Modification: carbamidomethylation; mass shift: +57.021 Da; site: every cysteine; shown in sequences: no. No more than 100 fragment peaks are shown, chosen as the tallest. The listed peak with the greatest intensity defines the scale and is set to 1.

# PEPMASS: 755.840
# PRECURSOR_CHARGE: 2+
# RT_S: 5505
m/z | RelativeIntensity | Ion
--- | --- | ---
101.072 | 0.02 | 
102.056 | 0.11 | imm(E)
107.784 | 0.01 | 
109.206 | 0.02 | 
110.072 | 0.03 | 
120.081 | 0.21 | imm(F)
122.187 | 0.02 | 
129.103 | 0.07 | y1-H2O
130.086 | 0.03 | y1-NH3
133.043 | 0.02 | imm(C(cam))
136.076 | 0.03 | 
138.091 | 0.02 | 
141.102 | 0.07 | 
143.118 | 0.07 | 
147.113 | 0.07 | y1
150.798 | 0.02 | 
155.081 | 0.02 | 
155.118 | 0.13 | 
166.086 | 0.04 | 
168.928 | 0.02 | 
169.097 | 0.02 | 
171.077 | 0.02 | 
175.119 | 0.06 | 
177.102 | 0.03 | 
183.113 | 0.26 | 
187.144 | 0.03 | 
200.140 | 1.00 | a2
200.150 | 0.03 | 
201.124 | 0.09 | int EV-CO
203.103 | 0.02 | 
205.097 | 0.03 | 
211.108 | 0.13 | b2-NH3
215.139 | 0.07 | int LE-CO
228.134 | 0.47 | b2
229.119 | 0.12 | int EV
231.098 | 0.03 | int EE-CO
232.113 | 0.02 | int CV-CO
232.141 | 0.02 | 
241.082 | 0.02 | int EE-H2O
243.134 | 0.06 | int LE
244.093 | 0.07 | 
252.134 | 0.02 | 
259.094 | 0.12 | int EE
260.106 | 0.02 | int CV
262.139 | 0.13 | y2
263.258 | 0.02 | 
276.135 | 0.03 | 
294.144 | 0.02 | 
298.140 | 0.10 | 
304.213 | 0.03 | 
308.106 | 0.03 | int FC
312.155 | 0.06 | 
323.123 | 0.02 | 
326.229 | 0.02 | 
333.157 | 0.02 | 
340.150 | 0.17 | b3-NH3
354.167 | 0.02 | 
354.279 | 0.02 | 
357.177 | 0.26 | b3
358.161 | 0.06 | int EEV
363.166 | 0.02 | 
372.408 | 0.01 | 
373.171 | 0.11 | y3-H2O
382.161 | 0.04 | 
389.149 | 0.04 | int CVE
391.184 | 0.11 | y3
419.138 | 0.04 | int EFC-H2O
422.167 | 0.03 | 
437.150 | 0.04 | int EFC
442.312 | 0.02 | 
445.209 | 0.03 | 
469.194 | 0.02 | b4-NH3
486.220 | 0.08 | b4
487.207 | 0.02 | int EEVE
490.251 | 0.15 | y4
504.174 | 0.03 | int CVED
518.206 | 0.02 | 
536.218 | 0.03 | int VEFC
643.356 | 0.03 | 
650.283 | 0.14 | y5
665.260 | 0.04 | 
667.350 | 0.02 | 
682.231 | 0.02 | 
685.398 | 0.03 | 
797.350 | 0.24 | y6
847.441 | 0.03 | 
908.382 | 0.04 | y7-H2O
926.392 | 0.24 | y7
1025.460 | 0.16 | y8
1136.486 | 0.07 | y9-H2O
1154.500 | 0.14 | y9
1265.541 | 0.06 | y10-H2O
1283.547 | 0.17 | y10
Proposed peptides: {"NLEEVEFCVEDK": "99%"}
Calculated monoisotopic mass: 1509.6657 Da | Explained intensity: 75% | Protein match: Agrin (AGRN, O00468) | Residues: 145-156 | Protein's organism: Homo sapiens | Measured neutral mass: 1509.665 Da

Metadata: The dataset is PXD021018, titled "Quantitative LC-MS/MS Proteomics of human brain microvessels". The sample analysed here came from Homo sapiens. The sample: material: brain microvessels; extract: tryptic peptides (FASP). The digest was prepared with trypsin. These are HCD spectra acquired on Q Exactive HF.